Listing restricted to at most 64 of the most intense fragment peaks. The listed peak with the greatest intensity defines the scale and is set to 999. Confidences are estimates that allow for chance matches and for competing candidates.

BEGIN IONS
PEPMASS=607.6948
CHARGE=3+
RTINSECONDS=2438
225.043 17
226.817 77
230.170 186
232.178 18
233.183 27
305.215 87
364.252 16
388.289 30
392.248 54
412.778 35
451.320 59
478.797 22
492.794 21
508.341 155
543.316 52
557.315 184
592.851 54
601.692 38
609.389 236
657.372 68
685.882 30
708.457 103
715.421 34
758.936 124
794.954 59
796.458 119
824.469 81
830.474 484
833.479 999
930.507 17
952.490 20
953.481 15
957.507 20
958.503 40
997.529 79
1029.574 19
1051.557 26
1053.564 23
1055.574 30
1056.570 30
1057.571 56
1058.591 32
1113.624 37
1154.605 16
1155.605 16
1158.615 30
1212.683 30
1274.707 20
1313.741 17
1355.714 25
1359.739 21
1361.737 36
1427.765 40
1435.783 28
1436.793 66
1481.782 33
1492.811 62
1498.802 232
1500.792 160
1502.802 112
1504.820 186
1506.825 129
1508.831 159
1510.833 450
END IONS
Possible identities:
  [TMTpro]-SK[TMTpro]C[Carbamidomethyl]EVTGK[TMTpro] (0.99)
Elemental formula: C60[13C]21H140N14[15N]6O23S
Theoretical neutral mass: 1820.0648 Da
Precursor error: -1.2 ppm
Share of listed intensity explained: 22%
Observed mass: 1820.063 Da
Peak assignments: 305.215 = intact tag | 364.252 = a1 | 392.248 = b1 | 412.778 = b2^2 | 451.320 = y1 | 492.794 = b3^2 | 508.341 = y2 | 557.315 = b4^2 | 601.692 = parent-H2O^3 | 609.389 = y3 | 657.372 = b6^2 | 685.882 = b7^2 | 708.457 = y4 | 715.421 = y7^2 | 997.529 = y6 | 1113.624 = b4 | 1212.683 = b5 | 1313.741 = b6

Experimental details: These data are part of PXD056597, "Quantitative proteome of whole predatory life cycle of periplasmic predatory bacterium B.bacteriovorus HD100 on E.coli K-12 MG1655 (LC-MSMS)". The sample analysed here came from Bdellovibrio bacteriovorus HD100. Digestion protease: trypsin. Mass spectrometer: Orbitrap Fusion Lumos.